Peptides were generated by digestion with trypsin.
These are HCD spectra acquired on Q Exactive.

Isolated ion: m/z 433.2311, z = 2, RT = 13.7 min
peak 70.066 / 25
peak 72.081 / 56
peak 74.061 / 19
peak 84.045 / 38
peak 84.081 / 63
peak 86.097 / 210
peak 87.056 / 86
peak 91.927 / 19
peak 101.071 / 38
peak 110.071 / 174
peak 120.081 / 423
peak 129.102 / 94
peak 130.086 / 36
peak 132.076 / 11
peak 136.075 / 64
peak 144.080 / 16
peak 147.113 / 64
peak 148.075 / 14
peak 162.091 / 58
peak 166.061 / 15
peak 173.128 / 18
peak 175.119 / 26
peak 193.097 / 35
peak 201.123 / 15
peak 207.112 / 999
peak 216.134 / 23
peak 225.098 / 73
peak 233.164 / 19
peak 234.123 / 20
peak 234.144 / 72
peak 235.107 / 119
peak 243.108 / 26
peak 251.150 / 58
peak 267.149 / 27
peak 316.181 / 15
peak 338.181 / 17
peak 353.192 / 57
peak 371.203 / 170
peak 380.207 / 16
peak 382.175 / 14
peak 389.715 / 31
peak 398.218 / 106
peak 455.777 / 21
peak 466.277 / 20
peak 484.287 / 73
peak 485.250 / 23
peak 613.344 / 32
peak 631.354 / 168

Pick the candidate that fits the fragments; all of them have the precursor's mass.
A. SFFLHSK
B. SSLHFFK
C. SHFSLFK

Option A. b and y ions matched: 9 for A, 2 for B and 3 for C.

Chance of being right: 99%
Peak annotations:
147.113  y1
234.144  y2
371.203  y3
484.287  y4
631.354  y5
316.181  y5^2
389.715  y6^2
235.107  b2
382.175  b3
129.102  y1-18
130.086  y1-17
216.134  y2-18
353.192  y3-18
466.277  y4-18
613.344  y5-18
207.112  a2
225.098  int HS
251.150  int LH
338.181  int LHS
398.218  int FLH
485.250  int FLHS
84.081  Imm-K-17
86.097  Imm-L/I
110.071  Imm-H
120.081  Imm-F